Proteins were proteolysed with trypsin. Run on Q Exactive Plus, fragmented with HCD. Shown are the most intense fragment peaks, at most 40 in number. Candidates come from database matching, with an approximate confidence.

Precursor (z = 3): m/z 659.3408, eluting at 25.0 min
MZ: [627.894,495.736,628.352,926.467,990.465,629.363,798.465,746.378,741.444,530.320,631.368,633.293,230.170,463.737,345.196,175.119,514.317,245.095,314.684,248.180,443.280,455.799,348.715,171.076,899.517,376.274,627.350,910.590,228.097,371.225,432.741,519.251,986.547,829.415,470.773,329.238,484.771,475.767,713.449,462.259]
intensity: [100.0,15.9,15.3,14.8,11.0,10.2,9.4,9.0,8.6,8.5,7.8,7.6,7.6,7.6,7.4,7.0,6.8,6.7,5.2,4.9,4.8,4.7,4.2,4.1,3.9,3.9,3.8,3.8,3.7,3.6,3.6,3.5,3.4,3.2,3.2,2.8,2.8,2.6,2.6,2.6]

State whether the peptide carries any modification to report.
Yes, modified as follows: a TMT 6/10/11-plex tag on the N-terminus and oxidation on M10.

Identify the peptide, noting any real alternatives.
1) [+229.1629]-VNANIGTSPM[+15.9949]LNNTER (99%)

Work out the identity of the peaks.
{"175.12": "y1", "230.17": "cleaved tag", "329.24": "b1", "443.28": "b2", "463.74": "y8-CH4SO^2", "495.74": "y8^2", "514.32": "b3", "519.25": "y4", "633.29": "y5", "713.45": "a5", "741.44": "b5", "746.38": "y6", "798.47": "b6", "829.42": "y7-CH4SO", "899.52": "b7", "926.47": "y8-CH4SO", "986.55": "b8", "990.47": "y8"}

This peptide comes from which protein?
Phosphomethylpyrimidine synthase (thiC, A0ABX6NIP5), residues 65 to 80; it is shared, with other genes numbering 1.